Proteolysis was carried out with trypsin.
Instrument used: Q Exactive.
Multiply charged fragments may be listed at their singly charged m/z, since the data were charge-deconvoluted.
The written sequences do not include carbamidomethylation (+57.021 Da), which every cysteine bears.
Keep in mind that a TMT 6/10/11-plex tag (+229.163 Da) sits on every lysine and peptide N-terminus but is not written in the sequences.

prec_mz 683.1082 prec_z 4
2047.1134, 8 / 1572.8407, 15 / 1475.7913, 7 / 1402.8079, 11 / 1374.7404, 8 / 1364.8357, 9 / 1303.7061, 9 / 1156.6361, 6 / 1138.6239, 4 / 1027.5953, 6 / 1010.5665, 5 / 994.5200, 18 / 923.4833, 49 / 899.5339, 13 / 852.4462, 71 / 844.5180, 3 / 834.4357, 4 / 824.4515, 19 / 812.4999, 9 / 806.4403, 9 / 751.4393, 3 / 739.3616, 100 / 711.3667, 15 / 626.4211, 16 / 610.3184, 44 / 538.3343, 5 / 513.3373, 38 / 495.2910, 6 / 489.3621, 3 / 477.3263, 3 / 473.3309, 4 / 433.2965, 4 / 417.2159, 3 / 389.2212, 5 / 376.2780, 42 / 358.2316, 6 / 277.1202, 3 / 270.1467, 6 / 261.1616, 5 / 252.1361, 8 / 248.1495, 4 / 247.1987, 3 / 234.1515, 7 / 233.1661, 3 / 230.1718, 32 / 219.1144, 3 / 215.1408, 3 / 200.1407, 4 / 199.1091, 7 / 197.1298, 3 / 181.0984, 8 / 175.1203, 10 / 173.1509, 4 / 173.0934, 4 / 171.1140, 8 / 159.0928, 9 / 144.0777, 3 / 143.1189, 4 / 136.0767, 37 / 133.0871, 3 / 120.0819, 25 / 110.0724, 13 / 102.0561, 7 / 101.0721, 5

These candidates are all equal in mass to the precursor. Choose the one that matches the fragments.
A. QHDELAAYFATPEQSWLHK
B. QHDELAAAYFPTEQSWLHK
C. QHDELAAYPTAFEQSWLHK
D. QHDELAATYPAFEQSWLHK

QHDELAAYPTAFEQSWLHK, labeled C.

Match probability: 0.99
Annotated peaks: b4 (739.3616); b5 (852.4462); b6 (923.4833); b3 (610.3184); y1 (376.2780); y2 (513.3373); Imm-Y (136.0767); cleaved tag (230.1718); Imm-F (120.0819); a5 (824.4515); b7 (994.5200); y3 (626.4211); y11 (1572.8407); a4 (711.3667); Imm-H (110.0724); y5 (899.5339); y8 (1303.7061); Imm-W (159.0928); y4 (812.4999); internal-PTA-H2O (252.1361); y9 (1374.7404); internal-PT-H2O (181.0984); internal-PT-CO (171.1140); internal-PT (199.1091); Imm-E (102.0561); y10 (1475.7913); b1 (358.2316); y7 (1156.6361); y6 (1027.5953); internal-PTA (270.1467); b2 (495.2910); y6-NH3 (1010.5665); Imm-Q (101.0721); b5-H2O (834.4357); b2++ (248.1495); internal-TA (173.0934); y7-H2O (1138.6239); internal-PTAF (417.2159); internal-FE (277.1202); internal-AF (219.1144)